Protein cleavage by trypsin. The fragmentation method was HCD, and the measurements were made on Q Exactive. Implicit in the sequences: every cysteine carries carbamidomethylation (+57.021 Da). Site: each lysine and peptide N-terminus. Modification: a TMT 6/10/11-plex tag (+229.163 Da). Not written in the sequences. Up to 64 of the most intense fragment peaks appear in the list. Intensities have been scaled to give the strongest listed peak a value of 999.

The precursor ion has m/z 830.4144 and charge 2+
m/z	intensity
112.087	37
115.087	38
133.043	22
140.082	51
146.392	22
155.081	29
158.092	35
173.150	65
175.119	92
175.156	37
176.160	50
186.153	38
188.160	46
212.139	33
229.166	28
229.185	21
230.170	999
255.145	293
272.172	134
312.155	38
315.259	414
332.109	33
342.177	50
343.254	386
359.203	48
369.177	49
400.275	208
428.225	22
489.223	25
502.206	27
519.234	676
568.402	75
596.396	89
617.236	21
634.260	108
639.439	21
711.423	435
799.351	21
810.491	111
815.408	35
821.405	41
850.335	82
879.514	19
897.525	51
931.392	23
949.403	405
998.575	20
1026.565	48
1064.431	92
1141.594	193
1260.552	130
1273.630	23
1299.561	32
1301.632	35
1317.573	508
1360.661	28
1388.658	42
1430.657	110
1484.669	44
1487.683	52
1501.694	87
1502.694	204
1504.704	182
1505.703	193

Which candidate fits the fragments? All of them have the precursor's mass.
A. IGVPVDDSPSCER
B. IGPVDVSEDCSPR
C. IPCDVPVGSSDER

Candidate B. Matching the b and y ions to the spectrum gives 9 for A, 20 for B and 3 for C.

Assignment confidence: very high
Peak assignments: 112.087 imm R-NH3 | 133.043 imm C(cam) | 155.081 int(GP) | 158.092 y1-NH3 | 175.119 y1 | 230.170 cleaved tag | 255.145 y2-NH3 | 272.172 y2 | 312.155 int(PVD) | 315.259 a1 | 332.109 int(SED) | 342.177 y3-NH3 | 343.254 b1 | 359.203 y3 | 369.177 int(GPVD) | 400.275 b2 | 502.206 y4-NH3 | 519.234 y4 | 568.402 a4 | 596.396 b4 | 617.236 y5-NH3 | 634.260 y5 | 711.423 b5 | 810.491 b6 | 821.405 parent-H2O++ | 850.335 y7 | 879.514 b7-H2O | 897.525 b7 | 931.392 y8-H2O | 949.403 y8 | 998.575 a8 | 1026.565 b8 | 1064.431 y9 | 1141.594 b9 | 1260.552 y11 | 1273.630 a10 | 1299.561 y12-H2O | 1301.632 b10 | 1317.573 y12 | 1360.661 a11 | 1388.658 b11